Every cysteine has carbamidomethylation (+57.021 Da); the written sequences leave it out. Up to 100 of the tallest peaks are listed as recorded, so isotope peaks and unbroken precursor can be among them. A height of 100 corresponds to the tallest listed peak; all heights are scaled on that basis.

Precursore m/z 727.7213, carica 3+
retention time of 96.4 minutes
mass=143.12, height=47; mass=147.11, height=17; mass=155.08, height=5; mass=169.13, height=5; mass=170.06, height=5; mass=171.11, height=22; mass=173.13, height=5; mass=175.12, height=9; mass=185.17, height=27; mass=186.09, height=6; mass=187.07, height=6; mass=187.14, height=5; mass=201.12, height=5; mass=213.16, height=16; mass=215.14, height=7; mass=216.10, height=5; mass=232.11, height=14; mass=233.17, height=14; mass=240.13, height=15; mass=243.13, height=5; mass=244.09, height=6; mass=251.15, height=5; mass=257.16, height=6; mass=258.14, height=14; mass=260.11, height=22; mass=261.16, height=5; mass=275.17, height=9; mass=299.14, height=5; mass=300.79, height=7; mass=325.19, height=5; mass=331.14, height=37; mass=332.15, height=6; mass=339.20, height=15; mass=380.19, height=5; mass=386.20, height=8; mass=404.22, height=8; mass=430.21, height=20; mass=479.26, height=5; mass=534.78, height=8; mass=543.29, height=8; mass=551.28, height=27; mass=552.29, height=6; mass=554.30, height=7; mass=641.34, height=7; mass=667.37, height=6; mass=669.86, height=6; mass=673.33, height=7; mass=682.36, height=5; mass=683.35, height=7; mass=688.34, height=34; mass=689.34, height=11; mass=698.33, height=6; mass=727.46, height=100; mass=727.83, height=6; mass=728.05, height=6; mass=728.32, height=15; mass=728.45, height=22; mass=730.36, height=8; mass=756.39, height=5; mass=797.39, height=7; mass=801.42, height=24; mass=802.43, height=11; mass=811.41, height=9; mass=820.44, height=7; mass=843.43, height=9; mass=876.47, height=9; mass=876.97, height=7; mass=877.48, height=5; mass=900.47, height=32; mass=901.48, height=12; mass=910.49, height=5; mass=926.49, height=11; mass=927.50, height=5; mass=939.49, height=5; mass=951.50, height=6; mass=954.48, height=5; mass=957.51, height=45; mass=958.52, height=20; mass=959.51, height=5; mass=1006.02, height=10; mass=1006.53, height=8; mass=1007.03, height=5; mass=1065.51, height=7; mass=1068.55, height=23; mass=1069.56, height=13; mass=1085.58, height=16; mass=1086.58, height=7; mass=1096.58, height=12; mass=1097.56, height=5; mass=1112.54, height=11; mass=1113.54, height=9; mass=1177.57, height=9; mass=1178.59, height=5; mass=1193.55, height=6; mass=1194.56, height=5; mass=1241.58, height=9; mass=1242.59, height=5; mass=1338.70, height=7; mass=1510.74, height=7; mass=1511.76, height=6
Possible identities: {"AVCVLKGDGPVQGVIHFEQK": "almost certain"}
Modified residues: only the fixed ones | Theoretical neutral mass: 2180.1412 Da | Explained intensity: 61% | Backbone bonds with an ion: 16 of 19 | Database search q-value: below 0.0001
Peak assignments:
143.12: a2
147.11: y1
155.08: internal GP
171.11: b2
185.17: internal VL-CO
186.09: internal QG
213.16: internal VL
232.11: internal VC-CO
251.15: internal IH
257.16: y2-H2O
258.14: y2-NH3
260.11: internal VC
275.17: y2
325.19: internal PVQ
331.14: b3
332.15: b3 iso1
386.20: y3-H2O
404.22: y3
430.21: b4
479.26: y8++
534.78: y9-NH3++
543.29: b5
551.28: y4
552.29: y4 iso1
641.34: b13++
669.86: y12++
682.36: b14-NH3++
688.34: y5
689.34: y5 iso1
801.42: y6
802.43: y6 iso1
811.41: y15-NH3++
843.43: b8
876.47: y16++
876.97: y16++ iso1
877.48: y16++ iso2
900.47: b9
939.49: y8-H2O
957.51: y8
958.52: y8 iso1
1006.02: y18++
1006.53: y18++ iso1
1007.03: y18++ iso2
1068.55: y9-NH3
1069.56: y9-NH3 iso1
1085.58: y9
1086.58: y9 iso1
1096.58: b11
1338.70: y12
1510.74: y14
1511.76: y14 iso1

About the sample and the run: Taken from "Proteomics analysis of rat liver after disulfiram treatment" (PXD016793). The sample under study is from Rattus norvegicus. Recorded for this sample: strain: Sprague-Dawley; material: liver; treatment: none (standard diet alone); dose: 0 mg/kg body weight; medium: standard diet; time: 12 weeks. Cleaved with trypsin. Setup: Q Exactive, HCD.